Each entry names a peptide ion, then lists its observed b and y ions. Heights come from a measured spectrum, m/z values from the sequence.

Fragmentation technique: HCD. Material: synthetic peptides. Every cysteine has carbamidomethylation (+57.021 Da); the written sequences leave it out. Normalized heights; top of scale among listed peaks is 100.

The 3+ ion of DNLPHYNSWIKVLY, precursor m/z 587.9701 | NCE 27
182.081 / 57% y1
230.077 / 100% b2
295.165 / 13% y2
318.210 / 4% y5++
343.161 / 12% b3
394.234 / 4% y3
411.250 / 4% y6++
427.693 / 1% b7++
454.766 / 1% y7++
471.209 / 2% b8++
522.329 / 23% y4
564.249 / 1% b9++
577.273 / 2% b5
635.413 / 45% y5
661.848 / 13% y10++
684.838 / 2% b11++
710.375 / 76% y11++
734.373 / 21% b12++
740.336 / 3% b6
766.917 / 27% y12++
790.915 / 13% b13++
821.492 / 8% y6
823.938 / 1% y13++
854.379 / 5% b7
908.524 / 2% y7
941.411 / 10% b8
1022.567 / 1% y8
1127.490 / 3% b9
1185.630 / 3% y9
1240.575 / 6% b10

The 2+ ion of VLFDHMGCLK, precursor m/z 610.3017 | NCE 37
147.113 / 68% y1
213.160 / 65% b2
260.197 / 31% y2
373.178 / 59% y6++
420.228 / 20% y3
430.691 / 26% y7++
477.249 / 94% y4
504.225 / 36% y8++
560.768 / 24% y9++
608.289 / 100% y5
612.314 / 9% b5
743.354 / 8% b6
745.348 / 81% y6
800.376 / 5% b7
860.375 / 53% y7
960.407 / 7% b8
1007.444 / 69% y8
1120.528 / 11% y9

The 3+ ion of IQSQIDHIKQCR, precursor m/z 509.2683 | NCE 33
175.119 / 4% y1
242.150 / 13% b2
329.182 / 2% b3
335.150 / 4% y2
421.227 / 16% y6++
463.208 / 10% y3
478.740 / 10% y7++
535.282 / 11% y8++
591.303 / 26% y4
599.311 / 5% y9++
642.828 / 100% y10++
704.387 / 13% y5
706.857 / 18% y11++
822.410 / 2% b7
841.446 / 11% y6
956.473 / 11% y7
1069.557 / 5% y8

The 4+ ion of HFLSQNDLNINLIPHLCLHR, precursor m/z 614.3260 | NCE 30
175.119 / 9% y1
285.135 / 19% b2
398.219 / 14% b3
418.221 / 8% y6++
421.693 / 11% b7++
466.748 / 41% y7++
485.251 / 9% b4
523.290 / 3% y8++
585.293 / 12% y4
613.309 / 12% b5
636.853 / 9% y10++
698.377 / 13% y5
835.436 / 3% y6
842.379 / 37% b7
932.488 / 100% y7
955.463 / 7% b8
1045.572 / 10% y8
1069.506 / 9% b9
1158.656 / 3% y9